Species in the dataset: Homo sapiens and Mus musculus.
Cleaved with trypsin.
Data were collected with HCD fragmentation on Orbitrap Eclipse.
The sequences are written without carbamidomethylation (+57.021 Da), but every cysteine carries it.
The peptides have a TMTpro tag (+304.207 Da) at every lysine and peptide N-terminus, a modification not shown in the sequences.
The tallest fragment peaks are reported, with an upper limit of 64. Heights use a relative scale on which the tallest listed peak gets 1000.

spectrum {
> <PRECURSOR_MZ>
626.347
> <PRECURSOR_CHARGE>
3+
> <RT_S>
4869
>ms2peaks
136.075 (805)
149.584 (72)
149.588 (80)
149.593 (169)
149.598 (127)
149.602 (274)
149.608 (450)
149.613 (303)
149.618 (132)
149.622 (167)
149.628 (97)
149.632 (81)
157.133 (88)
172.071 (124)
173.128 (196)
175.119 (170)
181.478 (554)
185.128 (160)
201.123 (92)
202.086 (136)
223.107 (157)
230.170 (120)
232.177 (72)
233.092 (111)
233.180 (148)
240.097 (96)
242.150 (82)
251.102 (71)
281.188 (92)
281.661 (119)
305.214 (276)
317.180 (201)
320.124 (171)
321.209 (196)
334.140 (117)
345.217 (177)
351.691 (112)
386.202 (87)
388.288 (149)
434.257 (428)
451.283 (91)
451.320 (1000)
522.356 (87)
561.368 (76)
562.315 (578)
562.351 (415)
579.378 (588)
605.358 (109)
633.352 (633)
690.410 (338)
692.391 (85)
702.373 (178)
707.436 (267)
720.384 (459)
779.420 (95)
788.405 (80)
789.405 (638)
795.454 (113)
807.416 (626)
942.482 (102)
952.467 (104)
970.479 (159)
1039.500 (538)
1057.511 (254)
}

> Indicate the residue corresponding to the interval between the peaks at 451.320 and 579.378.
The gap amounts to 128.058; the matching residue is glutamine (Q) at residue mass 128.059.

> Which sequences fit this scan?
EQASSYSLQQK (confidence 99%)

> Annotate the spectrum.
y1 451.320; Y immonium 136.075; b5-H2O 789.405; b3 633.352; b5 807.416; y2 579.378; b2 562.315; b7-H2O 1039.500; b4 720.384; b1 434.257; y2-NH3 562.351; y3-NH3 690.410; cleaved tag 305.214; y3 707.436; b7 1057.511; internal SL-CO 173.128; b4-H2O 702.373; b6 970.479; internal SY-CO 223.107; internal SY-H2O 233.092; a3 605.358; b6-H2O 952.467; a6 942.482; a5 779.420; internal SL 201.123; a4 692.391; internal LQ 242.150; y2-H2O 561.368; internal SY 251.102

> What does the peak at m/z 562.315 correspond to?
m/z 562.315 is assigned as b2, that is, the first 2 residues (EQ), charge 1+.

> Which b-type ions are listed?
b1, b2, b3, b4, b5, b6 and b7.